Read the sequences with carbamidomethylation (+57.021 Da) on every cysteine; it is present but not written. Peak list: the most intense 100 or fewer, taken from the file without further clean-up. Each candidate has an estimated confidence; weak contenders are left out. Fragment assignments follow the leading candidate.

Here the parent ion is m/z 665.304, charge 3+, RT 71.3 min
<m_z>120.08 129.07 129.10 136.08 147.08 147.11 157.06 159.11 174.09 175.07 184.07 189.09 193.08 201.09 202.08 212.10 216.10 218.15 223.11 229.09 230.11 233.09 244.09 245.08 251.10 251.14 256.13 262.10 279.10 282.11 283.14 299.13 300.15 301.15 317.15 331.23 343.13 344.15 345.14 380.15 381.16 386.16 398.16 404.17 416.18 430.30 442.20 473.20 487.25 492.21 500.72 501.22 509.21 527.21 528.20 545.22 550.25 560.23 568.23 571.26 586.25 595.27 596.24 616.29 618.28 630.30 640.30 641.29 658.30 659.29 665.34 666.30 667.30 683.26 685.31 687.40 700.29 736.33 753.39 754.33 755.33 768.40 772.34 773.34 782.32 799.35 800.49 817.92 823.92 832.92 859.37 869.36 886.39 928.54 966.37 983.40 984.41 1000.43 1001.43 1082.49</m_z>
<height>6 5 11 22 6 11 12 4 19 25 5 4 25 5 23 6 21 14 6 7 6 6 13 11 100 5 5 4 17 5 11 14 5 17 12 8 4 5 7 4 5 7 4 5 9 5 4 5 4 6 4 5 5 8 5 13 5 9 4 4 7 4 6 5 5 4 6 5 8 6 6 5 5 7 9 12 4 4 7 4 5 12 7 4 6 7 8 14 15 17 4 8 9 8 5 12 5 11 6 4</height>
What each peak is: 174.09: a2 | 175.07: y2-H2O | 184.07: b2-H2O | 193.08: y2 | 202.08: b2 | 262.10: y3-H2O | 283.14: b3-H2O | 299.13: internal-SQT-H2O | 300.15: internal-VEA | 301.15: b3 | 317.15: internal-SQT | 343.13: internal-NNN | 344.15: internal-VDE | 381.16: y4 | 398.16: b4-H2O | 404.17: internal-SQTS | 416.18: b4 | 442.20: internal-NNNV | 527.21: b5-H2O | 528.20: b5-NH3 | 545.22: b5 | 596.24: y6 | 658.30: b6 | 659.29: parent-H2O+++ | 754.33: b7-H2O | 772.34: b7 | 773.34: b7 isotope | 869.36: b8-NH3 | 886.39: b8 | 983.40: b9-NH3 | 984.41: b9-NH3 isotope | 1000.43: b9 | 1001.43: b9 isotope
Call: NSVDELNNNVEAVSQTSSS
Posterior probability: 0.99
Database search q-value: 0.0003 | Protein: Fibrinogen beta chain (FGB, P02675) | Position in protein: 125-143 | Observed mass: 1992.890 Da | Cleavage: one end was not made by the enzyme

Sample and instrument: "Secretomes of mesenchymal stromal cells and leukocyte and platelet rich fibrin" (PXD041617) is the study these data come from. Origin (species): Homo sapiens. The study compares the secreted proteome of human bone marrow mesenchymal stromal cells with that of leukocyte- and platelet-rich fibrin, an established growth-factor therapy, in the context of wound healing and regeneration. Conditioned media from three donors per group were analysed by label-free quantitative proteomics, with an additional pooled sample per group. Experimental condition: material: L-PRF conditioned medium; extract: conditioned medium, 3 kDa ultrafiltration. Proteolysis: trypsin. Fragment spectra were generated by HCD and measured on LTQ Orbitrap Elite.